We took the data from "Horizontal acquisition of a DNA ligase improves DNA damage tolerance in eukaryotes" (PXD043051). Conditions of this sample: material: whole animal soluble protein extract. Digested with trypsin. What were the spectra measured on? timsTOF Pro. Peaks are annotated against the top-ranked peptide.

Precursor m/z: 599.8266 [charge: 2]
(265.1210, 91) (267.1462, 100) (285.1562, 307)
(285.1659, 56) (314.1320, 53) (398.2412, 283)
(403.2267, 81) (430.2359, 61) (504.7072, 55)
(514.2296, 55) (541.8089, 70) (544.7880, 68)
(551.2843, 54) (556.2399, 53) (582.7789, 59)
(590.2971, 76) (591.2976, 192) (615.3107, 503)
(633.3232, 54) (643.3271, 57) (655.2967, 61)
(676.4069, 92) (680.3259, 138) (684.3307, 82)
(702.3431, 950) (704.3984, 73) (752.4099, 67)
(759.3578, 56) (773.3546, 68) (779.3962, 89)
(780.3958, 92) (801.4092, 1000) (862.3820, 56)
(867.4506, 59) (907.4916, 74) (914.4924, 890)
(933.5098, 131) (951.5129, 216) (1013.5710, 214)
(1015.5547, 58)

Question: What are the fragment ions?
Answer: 267.1462 is b3-H2O, 285.1562 is b3, 398.2412 is b4, 403.2267 is y5, 615.3107 is y7, 684.3307 is y8-H2O, 702.3431 is y8, 779.3962 is b8-NH3, 801.4092 is y9, 867.4506 is b9, 914.4924 is y10, 1013.5710 is y11

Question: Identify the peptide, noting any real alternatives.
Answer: NAVIVSPDAGGAK, very strong, 99%

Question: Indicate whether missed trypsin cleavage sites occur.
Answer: There are none.

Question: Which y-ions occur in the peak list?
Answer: y5, y7, y8, y9, y10 and y11.